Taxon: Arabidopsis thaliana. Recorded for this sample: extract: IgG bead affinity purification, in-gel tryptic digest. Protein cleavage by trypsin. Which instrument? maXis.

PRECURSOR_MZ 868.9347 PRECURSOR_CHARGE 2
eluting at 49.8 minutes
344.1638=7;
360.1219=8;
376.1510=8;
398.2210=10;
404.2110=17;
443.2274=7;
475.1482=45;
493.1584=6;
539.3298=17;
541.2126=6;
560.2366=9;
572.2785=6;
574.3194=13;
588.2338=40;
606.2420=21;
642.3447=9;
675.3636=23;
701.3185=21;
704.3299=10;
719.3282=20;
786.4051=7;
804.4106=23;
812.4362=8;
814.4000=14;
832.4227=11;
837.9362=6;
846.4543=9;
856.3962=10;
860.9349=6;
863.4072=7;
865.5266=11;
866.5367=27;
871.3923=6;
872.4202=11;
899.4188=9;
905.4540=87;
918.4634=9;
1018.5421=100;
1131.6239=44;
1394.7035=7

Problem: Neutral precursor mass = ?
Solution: 1735.855 Da, found by subtracting 1.00728 from the m/z and multiplying the difference by 2.

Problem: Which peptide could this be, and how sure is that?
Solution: ETM[Oxidation]DLLITETGIGAEK 0.99

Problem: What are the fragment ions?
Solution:
- b(3)-H2O, 360.1219
- internal-M[Oxidation]DL, 376.1510
- y(4), 404.2110
- b(4)-H2O, 475.1482
- b(4), 493.1584
- y(6), 574.3194
- b(5)-H2O, 588.2338
- b(5), 606.2420
- y(7), 675.3636
- b(6)-H2O, 701.3185
- b(6), 719.3282
- y(8)-H2O, 786.4051
- y(8), 804.4106
- b(7)-H2O, 814.4000
- b(7), 832.4227
- y(9), 905.4540
- y(10), 1018.5421
- y(11), 1131.6239

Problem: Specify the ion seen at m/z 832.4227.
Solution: Peak at m/z 832.4227, assigned b(7): the first 7 residues (ETMDLLI), charge 1+.

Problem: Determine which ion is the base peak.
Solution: Assignment for m/z 1018.5421: y(10), i.e. the last 10 residues (ITETGIGAEK), charge 1+.